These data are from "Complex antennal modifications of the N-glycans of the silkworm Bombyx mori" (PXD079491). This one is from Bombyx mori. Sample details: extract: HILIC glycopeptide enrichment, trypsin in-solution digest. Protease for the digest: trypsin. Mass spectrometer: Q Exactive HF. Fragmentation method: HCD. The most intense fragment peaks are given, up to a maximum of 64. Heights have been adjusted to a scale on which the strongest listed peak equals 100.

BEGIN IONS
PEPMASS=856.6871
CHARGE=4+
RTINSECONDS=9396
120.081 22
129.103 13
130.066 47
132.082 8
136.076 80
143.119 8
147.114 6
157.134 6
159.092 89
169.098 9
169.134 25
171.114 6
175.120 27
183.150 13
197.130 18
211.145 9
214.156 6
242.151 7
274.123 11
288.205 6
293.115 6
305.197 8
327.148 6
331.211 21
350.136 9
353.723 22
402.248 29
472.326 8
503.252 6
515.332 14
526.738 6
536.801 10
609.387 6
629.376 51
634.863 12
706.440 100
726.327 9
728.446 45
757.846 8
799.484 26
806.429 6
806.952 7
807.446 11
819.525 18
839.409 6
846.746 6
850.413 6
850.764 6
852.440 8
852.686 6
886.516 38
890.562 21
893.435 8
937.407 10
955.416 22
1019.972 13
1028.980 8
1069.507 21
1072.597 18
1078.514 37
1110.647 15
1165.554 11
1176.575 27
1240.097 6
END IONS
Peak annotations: 136.076 [imm. Y], 143.119 [a2], 159.092 [imm. W], 169.134 [internal VP-CO], 171.114 [b2], 175.120 [y1], 197.130 [internal VP], 242.151 [internal GIA], 274.123 [internal WS], 331.211 [y3], 402.248 [y4], 515.332 [y5], 536.801 [y10^2+], 629.376 [y6], 634.863 [y12^2+], 728.446 [y7], 799.484 [y8], 846.746 [b24^3+], 886.516 [y9], 1019.972 [b20-H2O^2+], 1028.980 [b20^2+], 1069.507 [b21-H2O^2+], 1072.597 [y10], 1078.514 [b21^2+], 1176.575 [b23^2+]
First choice: LGIATTSC[+57.0215]HGYIIGEHGDSSVPVWSAVNIAGVR
Confidence in the match: 0.90
Molecular formula: C150H235N43O47S | Calculated mass: 3422.7041 Da | Backbone bonds with an ion: 12 of 32 | Protein's organism: Bombyx mori | Precursor neutral mass: 3422.719 Da | Order not fixed by the main ion series: L1-G2, I3-S20, P22-V23, G31-V32